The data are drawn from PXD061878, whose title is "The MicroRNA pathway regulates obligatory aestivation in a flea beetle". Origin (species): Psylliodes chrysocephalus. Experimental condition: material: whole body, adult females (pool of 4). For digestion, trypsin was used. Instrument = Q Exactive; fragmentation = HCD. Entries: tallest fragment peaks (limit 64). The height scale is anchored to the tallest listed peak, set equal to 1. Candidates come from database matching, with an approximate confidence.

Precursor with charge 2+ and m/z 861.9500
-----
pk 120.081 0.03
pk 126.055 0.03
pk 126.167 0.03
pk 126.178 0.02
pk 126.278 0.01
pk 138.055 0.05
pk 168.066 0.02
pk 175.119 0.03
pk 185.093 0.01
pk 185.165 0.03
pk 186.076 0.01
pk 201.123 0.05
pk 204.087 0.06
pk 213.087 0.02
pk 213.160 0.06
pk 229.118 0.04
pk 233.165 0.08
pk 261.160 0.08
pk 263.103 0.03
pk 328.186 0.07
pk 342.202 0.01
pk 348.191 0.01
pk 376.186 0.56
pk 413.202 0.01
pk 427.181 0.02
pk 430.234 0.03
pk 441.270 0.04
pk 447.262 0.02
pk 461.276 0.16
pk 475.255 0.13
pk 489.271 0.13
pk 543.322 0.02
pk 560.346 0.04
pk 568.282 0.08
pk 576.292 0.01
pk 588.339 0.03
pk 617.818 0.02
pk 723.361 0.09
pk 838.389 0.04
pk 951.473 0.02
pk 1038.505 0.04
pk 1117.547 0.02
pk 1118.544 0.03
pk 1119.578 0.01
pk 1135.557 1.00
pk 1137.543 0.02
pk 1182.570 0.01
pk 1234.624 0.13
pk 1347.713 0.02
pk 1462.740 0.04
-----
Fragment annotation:
- 175.119: y1
- 576.292: y4
- 723.361: y5
- 838.389: y6
- 951.473: y7
- 1038.505: y8
- 1135.557: y9
- 568.282: y9²⁺
- 1234.624: y10
- 617.818: y10²⁺
- 1347.713: y11
- 1462.740: y12
- 261.160: b2
- 376.186: b3
- 489.271: b4
- 588.339: b5
- 1117.547: y9-H2O
- 233.165: a2
- 348.191: a3
- 461.276: a4
- 560.346: a5
- 185.093: int PS
- 185.165: int IV-CO
- 201.123: int SL
- 213.160: int IV
- 229.118: int DI
- 263.103: int FD
- 328.186: int DIV
- 413.202: int PSLD
- 475.255: int FDIV
- 120.081: imm F
Potential peptides:
1. LFDIVPSLDFC[+57.0215]QIR, probability 99%
Mods: carbamidomethylation on C11
Monoisotopic mass: 1721.8811 Da
Error: +2.5 ppm
Bonds covered: 10 of 13
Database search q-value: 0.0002
Organism: Psylliodes chrysocephalus
Precursor neutral mass: 1721.885 Da
Residues the ladder does not order: L1-F2, C11-I13